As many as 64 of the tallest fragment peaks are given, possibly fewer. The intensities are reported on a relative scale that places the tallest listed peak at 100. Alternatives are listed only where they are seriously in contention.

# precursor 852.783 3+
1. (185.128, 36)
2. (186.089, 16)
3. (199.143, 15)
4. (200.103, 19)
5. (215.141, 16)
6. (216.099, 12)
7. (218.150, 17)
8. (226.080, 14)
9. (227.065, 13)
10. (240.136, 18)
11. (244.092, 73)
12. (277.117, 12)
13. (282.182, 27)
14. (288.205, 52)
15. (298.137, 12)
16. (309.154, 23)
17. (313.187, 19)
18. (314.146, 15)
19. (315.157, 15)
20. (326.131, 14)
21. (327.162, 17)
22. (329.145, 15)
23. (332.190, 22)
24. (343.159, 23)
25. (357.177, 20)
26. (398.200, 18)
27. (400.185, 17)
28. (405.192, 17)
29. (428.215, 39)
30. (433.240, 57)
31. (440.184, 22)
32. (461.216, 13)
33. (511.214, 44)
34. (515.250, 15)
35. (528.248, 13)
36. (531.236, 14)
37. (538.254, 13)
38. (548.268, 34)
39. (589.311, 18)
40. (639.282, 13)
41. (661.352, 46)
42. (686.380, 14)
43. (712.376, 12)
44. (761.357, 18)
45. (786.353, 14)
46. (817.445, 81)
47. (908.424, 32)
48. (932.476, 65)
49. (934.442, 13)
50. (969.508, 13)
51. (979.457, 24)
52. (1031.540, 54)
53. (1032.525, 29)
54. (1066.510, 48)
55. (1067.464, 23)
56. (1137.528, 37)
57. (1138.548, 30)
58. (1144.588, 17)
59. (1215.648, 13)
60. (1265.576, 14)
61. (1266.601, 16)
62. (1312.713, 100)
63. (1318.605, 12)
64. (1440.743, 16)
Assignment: AIQDVNAQFEKPAIVDGVLDTNAK (99%)
Elemental formula: C112H182N30O38
Calculated monoisotopic mass: 2555.3231 Da
Explained intensity: 45%
Measured neutral mass: 2555.327 Da
Explained peaks: 218.15 -> y2 | 332.19 -> y3 | 433.24 -> y4 | 548.27 -> y5 | 661.35 -> y6 | 817.45 -> y8 | 932.48 -> y9 | 1031.54 -> y10 | 1215.65 -> y12 | 1312.71 -> y13 | 185.13 -> b2 | 313.19 -> b3 | 428.22 -> b4 | 531.24 -> y5-NH3 | 282.18 -> PAI internal | 314.15 -> NAQ internal | 329.15 -> DVN internal | 343.16 -> QDV internal | 357.18 -> IQD internal | 400.19 -> DVNA internal | 461.22 -> NAQF internal
Likely interfering peptide: LEPTQASAFGDWDLR/2 at m/z 853.41, with 288.21 -> y2 | 589.31 -> y4 | 761.36 -> y6 | 908.42 -> y7 | 979.46 -> y8 | 1137.53 -> y10

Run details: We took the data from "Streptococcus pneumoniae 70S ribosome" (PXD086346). Organism of origin: Streptococcus pneumoniae TIGR4. Experimental condition: strain: TIGR4; material: purified 70S ribosome; extract: in-gel trypsin digest, three gel slices. Proteins were digested with trypsin. Instrument | Q Exactive HF.